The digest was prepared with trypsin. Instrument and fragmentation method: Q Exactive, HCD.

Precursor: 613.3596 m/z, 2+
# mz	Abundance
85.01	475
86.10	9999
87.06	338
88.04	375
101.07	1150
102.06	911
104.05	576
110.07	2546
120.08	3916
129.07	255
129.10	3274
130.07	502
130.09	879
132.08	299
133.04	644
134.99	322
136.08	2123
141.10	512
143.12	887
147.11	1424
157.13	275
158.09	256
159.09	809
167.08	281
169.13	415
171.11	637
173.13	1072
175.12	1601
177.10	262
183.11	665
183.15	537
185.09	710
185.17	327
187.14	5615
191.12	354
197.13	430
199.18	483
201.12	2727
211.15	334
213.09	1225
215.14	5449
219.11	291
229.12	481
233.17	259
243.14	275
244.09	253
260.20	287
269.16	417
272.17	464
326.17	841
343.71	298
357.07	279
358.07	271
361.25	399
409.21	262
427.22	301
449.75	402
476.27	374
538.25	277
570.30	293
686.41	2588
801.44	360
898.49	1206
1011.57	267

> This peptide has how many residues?
Length: 11 residues.

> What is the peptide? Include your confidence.
- TLLPDPIDTLK | 0.99

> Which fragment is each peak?
86.10 = immonium L/I, 88.04 = immonium D, 129.10 = y1-18, 130.09 = y1-17, 147.11 = y1, 183.15 = internal-LP-28, 185.09 = internal-PD-28, 187.14 = a2, 197.13 = b2-18, 201.12 = internal-ID-28, 211.15 = internal-LP, 213.09 = internal-PD, 215.14 = b2, 229.12 = internal-ID, 260.20 = y2, 326.17 = internal-LPD, 343.71 = y6^2, 361.25 = y3, 427.22 = internal-PIDT, 449.75 = y8^2, 476.27 = y4, 538.25 = internal-PDPID, 686.41 = y6, 801.44 = y7, 898.49 = y8, 1011.57 = y9

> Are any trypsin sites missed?
It has none.